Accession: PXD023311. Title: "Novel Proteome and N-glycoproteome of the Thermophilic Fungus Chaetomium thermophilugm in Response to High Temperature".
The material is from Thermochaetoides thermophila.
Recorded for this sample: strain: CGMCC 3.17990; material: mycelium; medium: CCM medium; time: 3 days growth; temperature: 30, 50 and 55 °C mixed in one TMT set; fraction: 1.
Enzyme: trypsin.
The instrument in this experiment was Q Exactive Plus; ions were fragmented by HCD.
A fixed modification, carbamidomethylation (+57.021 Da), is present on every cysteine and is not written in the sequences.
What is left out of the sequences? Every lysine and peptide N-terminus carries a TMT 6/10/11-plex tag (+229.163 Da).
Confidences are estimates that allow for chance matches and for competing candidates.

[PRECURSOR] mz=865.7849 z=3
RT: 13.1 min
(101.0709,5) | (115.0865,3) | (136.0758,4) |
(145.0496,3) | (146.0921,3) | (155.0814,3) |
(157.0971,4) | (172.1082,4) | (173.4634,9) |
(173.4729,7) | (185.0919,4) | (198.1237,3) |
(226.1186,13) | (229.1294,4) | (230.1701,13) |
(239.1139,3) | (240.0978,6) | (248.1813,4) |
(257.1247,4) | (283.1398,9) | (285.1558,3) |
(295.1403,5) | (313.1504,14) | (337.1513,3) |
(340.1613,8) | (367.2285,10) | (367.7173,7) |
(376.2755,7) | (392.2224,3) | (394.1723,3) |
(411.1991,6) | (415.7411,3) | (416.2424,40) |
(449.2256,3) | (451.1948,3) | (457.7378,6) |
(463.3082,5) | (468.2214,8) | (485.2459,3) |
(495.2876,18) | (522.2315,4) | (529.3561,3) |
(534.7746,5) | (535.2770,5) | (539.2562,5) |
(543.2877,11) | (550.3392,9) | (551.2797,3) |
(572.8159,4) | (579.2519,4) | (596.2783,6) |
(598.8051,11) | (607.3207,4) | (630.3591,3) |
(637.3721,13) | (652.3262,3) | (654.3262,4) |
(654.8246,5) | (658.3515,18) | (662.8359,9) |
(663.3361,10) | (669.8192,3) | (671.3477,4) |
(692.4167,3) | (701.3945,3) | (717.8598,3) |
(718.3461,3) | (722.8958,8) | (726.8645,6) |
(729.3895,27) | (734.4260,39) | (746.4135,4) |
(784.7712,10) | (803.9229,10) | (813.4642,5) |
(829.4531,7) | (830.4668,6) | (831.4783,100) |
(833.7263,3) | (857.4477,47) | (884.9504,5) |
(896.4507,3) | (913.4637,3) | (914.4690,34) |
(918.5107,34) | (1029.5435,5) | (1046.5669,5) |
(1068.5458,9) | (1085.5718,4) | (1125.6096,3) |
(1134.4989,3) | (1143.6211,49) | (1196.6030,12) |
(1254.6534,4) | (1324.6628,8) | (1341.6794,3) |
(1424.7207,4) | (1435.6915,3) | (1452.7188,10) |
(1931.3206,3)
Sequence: HQYAQGPGQQQPQSPPSSSK 99%
Modifications: only the fixed ones
Chemical formula: C106[13C]8H177N31[15N]2O36
Monoisotopic mass: 2594.3243 Da
Mass error: +3.3 ppm
Explained intensity: 80%
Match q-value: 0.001
Protein match: DDHD domain-containing protein (CTHT_0002920, G0RZG9)
Location: 927-946
Order taken from the database: P7-G8
Ions assigned: 101.0709 (Imm-Q) | 136.0758 (Imm-Y) | 155.0814 (internal-GP) | 157.0971 (internal-SP-CO) | 185.0919 (internal-SP) | 198.1237 (internal-QP-CO) | 226.1186 (internal-QP) | 229.1294 (internal-QQ-CO) | 230.1701 (intact tag) | 257.1247 (internal-QQ) | 283.1398 (internal-QGP) | 295.1403 (internal-PQS-H2O) | 313.1504 (internal-PQS) | 340.1613 (internal-QGPG) | 367.2285 (b1) | 367.7173 (y5^2) | 376.2755 (y1) | 411.1991 (internal-PGQQ) | 416.2424 (y6^2) | 449.2256 (b6-NH3^2) | 457.7378 (b6^2) | 463.3082 (y2) | 495.2876 (b2) | 534.7746 (b8^2) | 535.2770 (b8^2 13C) | 539.2562 (internal-PGQQQ) | 550.3392 (y3) | 598.8051 (b9^2) | 630.3591 (a3) | 637.3721 (y4) | 654.3262 (b10-NH3^2) | 654.8246 (b10-NH3^2 13C) | 658.3515 (b3) | 662.8359 (b10^2) | 663.3361 (b10^2 13C) | 701.3945 (a4) | 717.8598 (b11-H2O^2) | 718.3461 (b11-NH3^2) | 726.8645 (b11^2) | 729.3895 (b4) | 734.4260 (y5) | 813.4642 (y6-H2O) | 829.4531 (a5) | 831.4783 (y6) | 857.4477 (b5) | 896.4507 (b6-H2O) | 914.4690 (b6) | 918.5107 (y7) | 1029.5435 (y8-NH3) | 1046.5669 (y8) | 1068.5458 (b8) | 1125.6096 (y9-H2O) | 1143.6211 (y9) | 1196.6030 (b9) | 1254.6534 (y10-NH3) | 1324.6628 (b10) | 1424.7207 (a11) | 1435.6915 (b11-NH3) | 1452.7188 (b11)